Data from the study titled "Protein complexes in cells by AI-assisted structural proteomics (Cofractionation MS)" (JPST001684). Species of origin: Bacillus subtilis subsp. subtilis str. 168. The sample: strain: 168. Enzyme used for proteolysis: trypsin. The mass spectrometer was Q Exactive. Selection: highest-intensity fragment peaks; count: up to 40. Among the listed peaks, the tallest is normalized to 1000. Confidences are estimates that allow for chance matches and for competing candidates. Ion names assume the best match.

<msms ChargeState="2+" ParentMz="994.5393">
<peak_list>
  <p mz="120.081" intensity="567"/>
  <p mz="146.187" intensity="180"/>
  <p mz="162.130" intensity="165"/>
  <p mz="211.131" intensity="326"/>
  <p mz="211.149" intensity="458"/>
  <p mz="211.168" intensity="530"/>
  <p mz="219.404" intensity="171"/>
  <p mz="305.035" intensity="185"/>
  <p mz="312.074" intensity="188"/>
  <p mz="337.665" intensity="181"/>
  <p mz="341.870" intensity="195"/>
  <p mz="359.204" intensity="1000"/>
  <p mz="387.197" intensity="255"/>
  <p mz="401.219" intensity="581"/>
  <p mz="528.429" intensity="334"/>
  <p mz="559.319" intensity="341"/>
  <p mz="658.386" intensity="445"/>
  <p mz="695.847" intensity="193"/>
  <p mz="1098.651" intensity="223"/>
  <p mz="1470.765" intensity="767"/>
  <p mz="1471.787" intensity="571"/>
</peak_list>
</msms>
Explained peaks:
359.204,y(3)
1470.765,y(14)
401.219,b(4)-H2O
120.081,imm F
658.386,y(6)
559.319,y(5)
1098.651,y(10)
Proposed peptides:
* LGFTVGEADDLLVVTVPSR (0.90)
PTMs: none
Matched intensity: 50%
Bonds covered: 5 of 18
Protein: Phenylalanine--tRNA ligase beta subunit (pheT, P17922)
Location: 441-459
Organism: Bacillus subtilis
Observed mass: 1987.064 Da
Residues whose order the peaks leave open: L1-V5, G6-D9, D10-V13, T15-V16, P17-R19